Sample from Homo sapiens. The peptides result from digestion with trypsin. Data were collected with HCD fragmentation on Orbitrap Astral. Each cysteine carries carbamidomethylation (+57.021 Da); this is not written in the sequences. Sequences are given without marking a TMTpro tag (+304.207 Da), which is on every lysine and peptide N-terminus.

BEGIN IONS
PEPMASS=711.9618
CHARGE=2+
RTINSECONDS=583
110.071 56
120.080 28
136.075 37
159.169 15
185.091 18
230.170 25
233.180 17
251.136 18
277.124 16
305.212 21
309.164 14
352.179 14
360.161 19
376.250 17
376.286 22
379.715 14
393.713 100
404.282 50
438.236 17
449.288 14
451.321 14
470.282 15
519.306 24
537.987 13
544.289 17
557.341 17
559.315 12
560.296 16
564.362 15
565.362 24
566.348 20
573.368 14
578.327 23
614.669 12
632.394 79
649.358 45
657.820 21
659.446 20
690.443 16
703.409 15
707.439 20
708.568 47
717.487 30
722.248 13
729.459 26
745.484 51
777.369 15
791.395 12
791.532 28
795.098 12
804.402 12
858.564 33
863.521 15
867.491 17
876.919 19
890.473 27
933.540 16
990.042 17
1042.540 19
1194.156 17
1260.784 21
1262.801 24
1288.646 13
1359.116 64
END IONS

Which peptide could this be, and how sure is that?
VDLLINK
How sure: 0.98

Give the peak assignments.
376.286 = a1, 404.282 = b1, 451.321 = y1, 519.306 = b2, 565.362 = y2, 632.394 = b3, 717.487 = a4, 745.484 = b4, 791.532 = y4, 858.564 = b5

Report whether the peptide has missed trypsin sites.
No missed sites.

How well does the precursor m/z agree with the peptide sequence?
A theoretical m/z of 711.9624 puts the error at -0.9 ppm.

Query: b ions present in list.
b1, b2, b3, b4 and b5.